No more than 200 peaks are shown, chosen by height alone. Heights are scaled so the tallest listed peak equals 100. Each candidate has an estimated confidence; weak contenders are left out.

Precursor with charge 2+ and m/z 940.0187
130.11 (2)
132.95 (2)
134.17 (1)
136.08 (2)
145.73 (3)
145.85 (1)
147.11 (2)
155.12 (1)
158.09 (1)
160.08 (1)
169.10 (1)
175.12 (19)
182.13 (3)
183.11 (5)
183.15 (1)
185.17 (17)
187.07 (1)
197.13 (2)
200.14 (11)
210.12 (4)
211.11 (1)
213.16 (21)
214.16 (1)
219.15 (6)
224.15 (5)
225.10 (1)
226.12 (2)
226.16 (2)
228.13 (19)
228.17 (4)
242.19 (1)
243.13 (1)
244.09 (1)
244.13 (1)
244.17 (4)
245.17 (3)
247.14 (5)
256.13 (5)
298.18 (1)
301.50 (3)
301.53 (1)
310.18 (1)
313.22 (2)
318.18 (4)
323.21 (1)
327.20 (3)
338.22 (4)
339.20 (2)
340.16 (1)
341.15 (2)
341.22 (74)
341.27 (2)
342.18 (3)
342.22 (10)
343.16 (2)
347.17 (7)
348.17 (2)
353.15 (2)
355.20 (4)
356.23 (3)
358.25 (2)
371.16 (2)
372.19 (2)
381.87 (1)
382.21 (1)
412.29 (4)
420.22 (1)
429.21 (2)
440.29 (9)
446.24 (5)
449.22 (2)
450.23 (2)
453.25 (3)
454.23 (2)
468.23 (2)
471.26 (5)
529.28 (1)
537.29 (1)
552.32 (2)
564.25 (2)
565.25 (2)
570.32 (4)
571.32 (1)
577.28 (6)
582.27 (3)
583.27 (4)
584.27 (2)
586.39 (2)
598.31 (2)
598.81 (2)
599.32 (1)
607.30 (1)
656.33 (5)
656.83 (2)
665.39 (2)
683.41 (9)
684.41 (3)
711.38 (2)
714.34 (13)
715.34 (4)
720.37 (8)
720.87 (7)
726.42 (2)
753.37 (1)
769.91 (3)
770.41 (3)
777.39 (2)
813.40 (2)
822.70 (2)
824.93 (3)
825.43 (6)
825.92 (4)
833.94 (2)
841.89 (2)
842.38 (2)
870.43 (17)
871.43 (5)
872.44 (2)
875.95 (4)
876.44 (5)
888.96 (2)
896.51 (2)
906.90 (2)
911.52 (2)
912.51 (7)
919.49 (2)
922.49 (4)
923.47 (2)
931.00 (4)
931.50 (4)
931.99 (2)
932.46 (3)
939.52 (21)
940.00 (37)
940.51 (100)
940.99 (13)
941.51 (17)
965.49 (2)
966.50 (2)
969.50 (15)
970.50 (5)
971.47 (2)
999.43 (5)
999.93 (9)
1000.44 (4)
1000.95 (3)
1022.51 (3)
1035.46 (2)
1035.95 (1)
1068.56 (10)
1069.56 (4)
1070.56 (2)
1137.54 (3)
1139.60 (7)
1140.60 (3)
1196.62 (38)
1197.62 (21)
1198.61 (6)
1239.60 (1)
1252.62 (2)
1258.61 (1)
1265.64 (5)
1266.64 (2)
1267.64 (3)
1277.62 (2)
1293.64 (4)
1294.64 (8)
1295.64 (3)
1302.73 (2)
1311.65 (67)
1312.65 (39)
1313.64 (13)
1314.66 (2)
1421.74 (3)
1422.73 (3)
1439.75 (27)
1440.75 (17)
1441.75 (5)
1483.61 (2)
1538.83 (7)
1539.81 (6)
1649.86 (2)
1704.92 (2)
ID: LVQVKDGAVVGVHMVGDR, probability 99%
PTMs: none
Molecular formula: C81H139N25O24S
Error: +4.4 ppm
Organism: Streptomyces peucetius
Peak identities:
| m/z | ion |
|---|---|
| 158.09 | y1-NH3 |
| 175.12 | y1 |
| 185.17 | a2 |
| 200.14 | internal VQ-CO |
| 213.16 | b2 |
| 214.16 | b2 M+1 |
| 228.13 | internal VQ |
| 228.17 | internal VK |
| 244.09 | internal DGA |
| 244.13 | internal KD |
| 313.22 | a3 |
| 323.21 | b3-H2O |
| 327.20 | internal VQV |
| 341.22 | b3 |
| 342.22 | b3 M+1 |
| 343.16 | internal DGAV |
| 347.17 | y3 |
| 348.17 | y3 M+1 |
| 412.29 | a4 |
| 429.21 | y4-NH3 |
| 440.29 | b4 |
| 446.24 | y4 |
| 471.26 | internal QVKD |
| 577.28 | y5 |
| 598.81 | y12++ |
| 599.32 | y12++ M+1 |
| 656.33 | y13++ |
| 656.83 | y13++ M+1 |
| 665.39 | b6-H2O |
| 683.41 | b6 |
| 684.41 | b6 M+1 |
| 711.38 | y14-H2O++ |
| 714.34 | y6 |
| 715.34 | y6 M+1 |
| 720.37 | y14++ |
| 720.87 | y14++ M+1 |
| 769.91 | y15++ |
| 770.41 | y15++ M+1 |
| 813.40 | y7 |
| 824.93 | y16-H2O++ |
| 825.43 | y16-NH3++ |
| 833.94 | y16++ |
| 870.43 | y8 |
| 871.43 | y8 M+1 |
| 872.44 | y8 M+2 |
| 969.50 | y9 |
| 970.50 | y9 M+1 |
| 1068.56 | y10 |
| 1069.56 | y10 M+1 |
| 1070.56 | y10 M+2 |
| 1139.60 | y11 |
| 1140.60 | y11 M+1 |
| 1196.62 | y12 |
| 1197.62 | y12 M+1 |
| 1293.64 | y13-H2O |
| 1311.65 | y13 |
| 1312.65 | y13 M+1 |
| 1313.64 | y13 M+2 |
| 1314.66 | y13 M+3 |
| 1421.74 | y14-H2O |
| 1422.73 | y14-H2O M+1 |
| 1439.75 | y14 |
| 1440.75 | y14 M+1 |
| 1441.75 | y14 M+2 |
| 1649.86 | y16-NH3 |
| 1704.92 | b17 |

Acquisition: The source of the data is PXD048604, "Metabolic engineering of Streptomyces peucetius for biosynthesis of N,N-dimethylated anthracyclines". This one is from Streptomyces peucetius subsp. caesius. The protease here was trypsin. How were the spectra acquired? On Q Exactive HF, using HCD.